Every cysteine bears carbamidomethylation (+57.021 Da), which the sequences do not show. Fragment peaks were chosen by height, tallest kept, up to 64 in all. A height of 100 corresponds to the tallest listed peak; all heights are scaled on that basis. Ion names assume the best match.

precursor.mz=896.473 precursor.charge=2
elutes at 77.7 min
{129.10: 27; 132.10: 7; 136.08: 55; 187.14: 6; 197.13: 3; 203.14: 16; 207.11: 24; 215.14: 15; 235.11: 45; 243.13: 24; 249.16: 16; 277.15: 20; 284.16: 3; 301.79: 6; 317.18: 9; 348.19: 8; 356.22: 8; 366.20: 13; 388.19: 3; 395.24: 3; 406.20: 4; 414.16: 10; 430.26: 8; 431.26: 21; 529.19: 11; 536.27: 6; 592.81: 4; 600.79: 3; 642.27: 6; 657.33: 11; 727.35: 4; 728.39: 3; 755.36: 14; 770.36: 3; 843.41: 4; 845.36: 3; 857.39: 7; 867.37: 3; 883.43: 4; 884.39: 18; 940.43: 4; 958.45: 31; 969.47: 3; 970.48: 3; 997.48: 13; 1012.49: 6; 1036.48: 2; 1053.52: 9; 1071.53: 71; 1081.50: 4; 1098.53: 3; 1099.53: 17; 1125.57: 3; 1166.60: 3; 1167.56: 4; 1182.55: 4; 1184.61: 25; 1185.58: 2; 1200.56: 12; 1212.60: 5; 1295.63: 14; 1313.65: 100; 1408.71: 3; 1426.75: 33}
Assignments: 132.10 y1 +L, 203.14 y2 +A, 366.20 y3 +Y, 215.14 b2 +LT, 430.26 b4 +SK, 728.39 b7 +PSN, 843.41 b8 +D, 958.45 b9 +D, 1071.53 b10 +L, 536.27 b10^2, 1184.61 b11 +L, 592.81 b11^2, 1313.65 b12 +E, 657.33 b12^2, 1426.75 b13 +I, 348.19 y3-H2O, 197.13 b2-H2O, 284.16 b3-H2O, 940.43 b9-H2O, 1053.52 b10-H2O, 1166.60 b11-H2O, 1295.63 b12-H2O, 187.14 a2, 207.11 internal YA-CO, 235.11 internal YA, 243.13 internal LE, 249.16 internal IY-CO, 277.15 internal IY, 317.18 internal TSK, 356.22 internal LLE, 388.19 internal EIY-H2O, 406.20 internal EIY, 414.16 internal PSND, 529.19 internal PSNDD, 642.27 internal PSNDDL, 136.08 imm Y
Candidate: LTSKPSNDDLLEIYAL
Estimated probability: 99%
Close rivals: none
PTMs: none | Formula: C80H130N18O28 | Share of listed intensity explained: 76% | Cleavages seen: 11 of 15 | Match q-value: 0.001 | From protein: ACB domain-containing protein (SMACR_01001, A0A8S8ZKQ8) | Position in protein: 15-30 | Precursor neutral mass: 1790.931 Da | Termini: one end was not made by the enzyme

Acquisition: The sample derives from Sordaria macrospora. Recorded for this sample: strain: R19027 (wild type); genotype: wild type; genome: PRJNA391581; material: mycelium; time: 7 days; medium: BMM liquid medium; method: trypsin digestion, pH 8. The digest was prepared with trypsin.